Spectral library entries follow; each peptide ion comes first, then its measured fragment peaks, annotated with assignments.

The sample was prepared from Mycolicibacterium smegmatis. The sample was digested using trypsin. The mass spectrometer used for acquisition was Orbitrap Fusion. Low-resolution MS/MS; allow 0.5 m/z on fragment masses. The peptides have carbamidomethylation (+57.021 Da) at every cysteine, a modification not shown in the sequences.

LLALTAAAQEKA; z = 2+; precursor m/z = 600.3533
129.11 11
130.09 63
132.03 7
159.04 53
170.14 25
185.13 12
199.17 88 a2
200.13 11
202.13 24
213.07 8
214.17 22
215.13 12
227.16 84 b2
228.19 9
240.16 7
257.09 12
285.08 92
286.12 11
298.19 18 b3
328.16 11
329.07 8
386.21 10 y8-H2O^2+
432.47 7
441.34 43
450.34 100
472.30 7
513.24 9
546.31 6 y5
573.34 10
592.30 6
612.34 9
617.45 7 y6
674.45 31
688.37 7 y7
789.30 7 y8
803.41 20
900.54 54
902.47 6 y9
973.62 7 y10
974.60 10
Match probability: 99%

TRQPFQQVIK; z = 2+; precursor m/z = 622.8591
129.08 47 y1-H2O
130.16 33
147.12 74 y1
172.12 15
175.21 17
241.17 18 b2-NH3
242.17 15
257.15 15
258.24 32 b2
260.18 69 y2
301.81 26
324.19 18
370.94 19
379.67 58 b6^2+
380.29 22
386.22 20 b3
388.22 28
435.09 29
443.76 83 b7^2+
484.59 15
493.31 27 b8^2+
501.30 15
630.36 30 b5
631.33 15 b5 13C
632.33 15
733.55 26
734.49 16
758.48 54 b6
858.50 18 a7
859.57 18 y7
886.51 100 b7
887.41 37 b7 13C
957.61 75
958.60 20
985.58 80 b8
986.57 33 b8 13C
1070.72 34
1071.73 17
1098.68 34 b9
1099.58 16 b9 13C
Match probability: 99%